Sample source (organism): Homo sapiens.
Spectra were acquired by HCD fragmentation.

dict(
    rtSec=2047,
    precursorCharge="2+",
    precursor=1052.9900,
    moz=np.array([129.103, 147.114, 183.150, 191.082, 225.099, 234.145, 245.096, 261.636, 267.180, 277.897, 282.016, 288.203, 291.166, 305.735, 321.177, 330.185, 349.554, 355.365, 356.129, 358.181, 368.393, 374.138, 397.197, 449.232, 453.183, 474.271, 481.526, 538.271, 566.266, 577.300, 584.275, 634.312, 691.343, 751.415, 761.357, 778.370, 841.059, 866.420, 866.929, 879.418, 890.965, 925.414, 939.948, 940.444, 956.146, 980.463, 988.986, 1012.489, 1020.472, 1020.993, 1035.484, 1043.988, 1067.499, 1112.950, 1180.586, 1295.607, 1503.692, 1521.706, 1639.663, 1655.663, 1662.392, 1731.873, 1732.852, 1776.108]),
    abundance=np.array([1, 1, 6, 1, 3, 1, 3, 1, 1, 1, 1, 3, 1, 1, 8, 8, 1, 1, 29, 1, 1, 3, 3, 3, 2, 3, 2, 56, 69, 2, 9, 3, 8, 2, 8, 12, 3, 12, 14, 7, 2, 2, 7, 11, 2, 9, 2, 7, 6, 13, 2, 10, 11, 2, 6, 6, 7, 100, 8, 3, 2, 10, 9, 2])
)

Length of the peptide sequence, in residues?
Length: 20 residues.

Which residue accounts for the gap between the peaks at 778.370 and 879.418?
Difference 101.048, in line with threonine (T) (residue mass 101.048).

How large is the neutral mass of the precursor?
2103.965 Da, calculated as (m/z − 1.00728) × 2.

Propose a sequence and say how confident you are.
EPM(ox)PIPEDLSTTSGGQQSSK - 99%

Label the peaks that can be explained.
129.103 (y1-H2O); 147.114 (y1); 234.145 (y2); 245.096 (internal-PM(ox)); 321.177 (y3); 356.129 (b3-H2O); 358.181 (internal-M(ox)PI); 374.138 (b3); 449.232 (y4); 453.183 (b4-H2O); 566.266 (b5-H2O); 577.300 (y5); 584.275 (b5); 634.312 (y6); 691.343 (y7); 761.357 (y15^2+); 778.370 (y8); 866.420 (y17^2+); 866.929 (y17^2+ M+1); 879.418 (y9); 925.414 (b8); 939.948 (y18^2+); 940.444 (y18^2+ M+1); 980.463 (y10); 1020.472 (b9-H2O); 1020.993 (precursor-CH4SO^2+); 1043.988 (precursor-H2O^2+); 1067.499 (y11); 1180.586 (y12); 1295.607 (y13); 1503.692 (y15-H2O); 1521.706 (y15); 1731.873 (y17)

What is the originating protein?
DNA-binding protein Ikaros (IKZF1, Q13422), residues 29 to 48.

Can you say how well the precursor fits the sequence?
Against the calculated m/z of 1052.9888, the error is +1.1 ppm.

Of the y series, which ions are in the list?
y1, y2, y3, y4, y5, y6, y7, y8, y9, y10, y11, y12, y13, y15, y17 and y18.

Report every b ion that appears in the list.
b3, b5 and b8.